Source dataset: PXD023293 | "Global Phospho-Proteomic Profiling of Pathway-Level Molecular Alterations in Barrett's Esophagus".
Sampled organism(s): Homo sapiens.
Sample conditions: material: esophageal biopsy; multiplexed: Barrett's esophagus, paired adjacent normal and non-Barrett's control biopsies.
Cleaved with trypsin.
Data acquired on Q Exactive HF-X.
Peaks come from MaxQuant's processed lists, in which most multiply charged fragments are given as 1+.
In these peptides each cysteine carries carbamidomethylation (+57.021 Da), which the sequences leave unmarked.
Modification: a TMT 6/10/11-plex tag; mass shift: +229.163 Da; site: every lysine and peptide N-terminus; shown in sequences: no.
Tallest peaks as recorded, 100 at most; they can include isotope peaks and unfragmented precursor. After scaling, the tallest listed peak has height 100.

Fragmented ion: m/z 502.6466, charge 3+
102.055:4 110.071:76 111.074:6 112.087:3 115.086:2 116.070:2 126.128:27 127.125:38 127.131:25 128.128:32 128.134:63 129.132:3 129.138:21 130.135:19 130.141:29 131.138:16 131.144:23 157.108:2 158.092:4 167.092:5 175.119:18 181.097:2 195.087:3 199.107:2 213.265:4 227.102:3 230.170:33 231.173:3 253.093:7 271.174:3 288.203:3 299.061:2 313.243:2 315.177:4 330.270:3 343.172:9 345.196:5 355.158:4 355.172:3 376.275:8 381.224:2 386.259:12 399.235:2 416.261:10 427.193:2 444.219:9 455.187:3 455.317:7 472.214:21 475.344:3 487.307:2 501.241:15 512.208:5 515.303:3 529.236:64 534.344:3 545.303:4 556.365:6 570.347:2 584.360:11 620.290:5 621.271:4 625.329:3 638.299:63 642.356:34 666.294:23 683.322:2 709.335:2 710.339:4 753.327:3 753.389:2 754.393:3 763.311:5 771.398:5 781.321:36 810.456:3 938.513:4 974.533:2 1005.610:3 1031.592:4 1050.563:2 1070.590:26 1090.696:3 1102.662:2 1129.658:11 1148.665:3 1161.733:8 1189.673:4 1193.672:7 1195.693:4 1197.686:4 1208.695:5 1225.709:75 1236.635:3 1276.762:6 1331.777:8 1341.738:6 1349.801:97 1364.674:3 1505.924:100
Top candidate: DASGNKVK (90%)
PTMs: only the fixed ones; Formula: C57[13C]12H119N14[15N]3O19; Matched intensity: 36%; Source protein: Phosphoglycerate kinase 1 (PGK1, P00558); Precursor neutral mass: 1504.918 Da; Residues the ladder does not order: S3-K6
Labelled peaks:
mz,ion
376.28,y1+
475.34,y2+
1090.70,y6+
1161.73,y7+
345.20,b1+
1031.59,b6+
1505.92,precursor+
230.17,intact tag
126.13,reporter ion
127.13,reporter ion
127.13,reporter ion
128.13,reporter ion
128.13,reporter ion
129.13,reporter ion
129.14,reporter ion
130.14,reporter ion
130.14,reporter ion
131.14,reporter ion
131.14,reporter ion
231.17,intact tag M+1